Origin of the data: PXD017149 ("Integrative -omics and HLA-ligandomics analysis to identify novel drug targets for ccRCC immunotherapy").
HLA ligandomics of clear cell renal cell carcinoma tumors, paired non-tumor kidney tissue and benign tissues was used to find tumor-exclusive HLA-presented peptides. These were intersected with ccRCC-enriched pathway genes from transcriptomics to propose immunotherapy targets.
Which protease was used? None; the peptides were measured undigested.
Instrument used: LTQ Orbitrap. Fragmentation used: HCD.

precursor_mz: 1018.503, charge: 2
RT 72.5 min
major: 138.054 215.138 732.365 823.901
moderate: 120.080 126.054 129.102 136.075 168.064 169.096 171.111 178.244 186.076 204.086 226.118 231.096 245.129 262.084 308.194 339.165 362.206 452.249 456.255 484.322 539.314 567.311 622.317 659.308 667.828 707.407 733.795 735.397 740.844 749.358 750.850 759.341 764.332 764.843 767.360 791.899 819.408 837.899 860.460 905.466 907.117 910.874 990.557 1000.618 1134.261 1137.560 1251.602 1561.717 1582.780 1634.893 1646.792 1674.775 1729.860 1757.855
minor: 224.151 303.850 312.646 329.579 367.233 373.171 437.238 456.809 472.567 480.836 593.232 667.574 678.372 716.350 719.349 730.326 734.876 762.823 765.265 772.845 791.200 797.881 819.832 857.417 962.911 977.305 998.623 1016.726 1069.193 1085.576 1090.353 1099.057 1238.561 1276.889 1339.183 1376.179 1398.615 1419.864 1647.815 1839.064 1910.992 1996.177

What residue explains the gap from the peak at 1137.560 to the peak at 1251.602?
That is a gap of 114.042, so it matches asparagine (N) (residue mass 114.043).

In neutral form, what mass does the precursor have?
Mass (neutral) 2034.991 Da, computed as (m/z − 1.00728) × 2.

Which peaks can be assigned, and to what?
215.138 y2
362.206 y3
456.255 b4
732.365 b6
860.460 b7
1137.560 b9
1251.602 b10
1561.717 b12
1674.775 b13
837.899 b13^2
772.845 b12-NH3^2
1757.855 b14-CH4SO
1646.792 a13
120.080 F immonium
136.075 Y immonium

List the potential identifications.
LARDFEKNYNM[+15.9949]YIFPV
Reliability: high
Next best: none

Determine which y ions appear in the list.
y2 and y3.

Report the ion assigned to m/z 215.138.
The ion at m/z 215.138 is y2, corresponding to the last 2 residues (PV), charge 1+.

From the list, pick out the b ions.
b4, b6, b7, b9, b10, b12 and b13.

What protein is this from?
SPARC (SPARC, P09486), residues 216 to 231.